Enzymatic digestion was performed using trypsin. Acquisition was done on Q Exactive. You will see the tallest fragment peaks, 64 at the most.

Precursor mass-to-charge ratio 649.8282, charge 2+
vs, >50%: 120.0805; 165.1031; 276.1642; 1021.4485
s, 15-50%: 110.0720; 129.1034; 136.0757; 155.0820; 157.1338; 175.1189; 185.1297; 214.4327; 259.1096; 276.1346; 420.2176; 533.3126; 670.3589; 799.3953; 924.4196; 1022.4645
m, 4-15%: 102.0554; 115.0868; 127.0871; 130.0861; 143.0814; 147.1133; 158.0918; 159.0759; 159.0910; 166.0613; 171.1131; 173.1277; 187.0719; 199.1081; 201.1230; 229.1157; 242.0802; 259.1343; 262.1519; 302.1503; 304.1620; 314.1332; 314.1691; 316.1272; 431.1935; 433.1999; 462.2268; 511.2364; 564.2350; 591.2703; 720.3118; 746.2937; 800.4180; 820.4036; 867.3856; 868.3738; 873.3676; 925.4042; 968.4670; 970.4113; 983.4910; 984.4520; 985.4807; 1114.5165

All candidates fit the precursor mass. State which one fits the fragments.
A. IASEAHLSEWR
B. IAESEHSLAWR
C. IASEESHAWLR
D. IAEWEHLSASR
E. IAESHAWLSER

D
Matching the b and y ions to the spectrum gives 3 for A, 5 for B, 3 for C, 10 for D and 6 for E.

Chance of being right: 99%
Fragment annotation:
mz,ion
175.1189,y1
670.3589,y6
185.1297,b2
157.1338,a2
533.3126,y5
110.0720,Imm-H
799.3953,y7
420.2176,y4
159.0910,Imm-W
985.4807,y8
158.0918,y1-NH3
314.1691,b3
968.4670,y8-NH3
1114.5165,y9
262.1519,y2
102.0554,Imm-E